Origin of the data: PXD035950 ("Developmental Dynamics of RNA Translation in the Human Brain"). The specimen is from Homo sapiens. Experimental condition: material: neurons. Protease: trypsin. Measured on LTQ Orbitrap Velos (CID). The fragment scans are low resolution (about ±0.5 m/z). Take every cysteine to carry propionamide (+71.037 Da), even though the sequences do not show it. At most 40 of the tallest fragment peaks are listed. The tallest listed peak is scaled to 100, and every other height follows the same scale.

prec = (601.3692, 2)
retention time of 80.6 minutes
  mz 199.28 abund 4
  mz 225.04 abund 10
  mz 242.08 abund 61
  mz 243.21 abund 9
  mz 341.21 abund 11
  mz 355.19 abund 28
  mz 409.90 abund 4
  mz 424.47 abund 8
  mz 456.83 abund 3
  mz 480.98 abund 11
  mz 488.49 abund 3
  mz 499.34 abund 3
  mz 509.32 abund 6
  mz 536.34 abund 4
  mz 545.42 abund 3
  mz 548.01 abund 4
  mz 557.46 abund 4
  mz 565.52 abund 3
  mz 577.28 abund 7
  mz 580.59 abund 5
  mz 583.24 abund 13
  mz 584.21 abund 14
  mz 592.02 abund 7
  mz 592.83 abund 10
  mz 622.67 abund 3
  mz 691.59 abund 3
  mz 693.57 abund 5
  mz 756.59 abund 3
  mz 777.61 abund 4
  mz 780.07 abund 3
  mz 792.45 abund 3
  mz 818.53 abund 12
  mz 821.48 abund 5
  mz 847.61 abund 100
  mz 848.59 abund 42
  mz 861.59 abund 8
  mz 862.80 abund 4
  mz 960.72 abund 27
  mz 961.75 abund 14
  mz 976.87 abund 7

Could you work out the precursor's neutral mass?
1200.724 Da; that is (m/z − 1.00728) times 2.

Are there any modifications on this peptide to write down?
No reportable modification.

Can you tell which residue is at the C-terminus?
Lysine, K.

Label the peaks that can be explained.
y3 +PPK 341.21, y5 +PA 509.32, y8 +PQL 847.61, y9 +I 960.72, y9²⁺ 480.98, b2 +LQ 242.08, b3 +I 355.19, b5 +PQ 580.59, b6 +L 693.57, b8 +PA 861.59, b2-NH3 225.04, y8²⁺ or a4 424.47, y8 iso1 848.59, y9 iso1 961.75

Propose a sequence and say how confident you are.
LQIPQLPAPPK
Confidence: 99%

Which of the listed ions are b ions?
b2, b3, b5, b6 and b8.

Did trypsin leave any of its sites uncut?
No missed sites.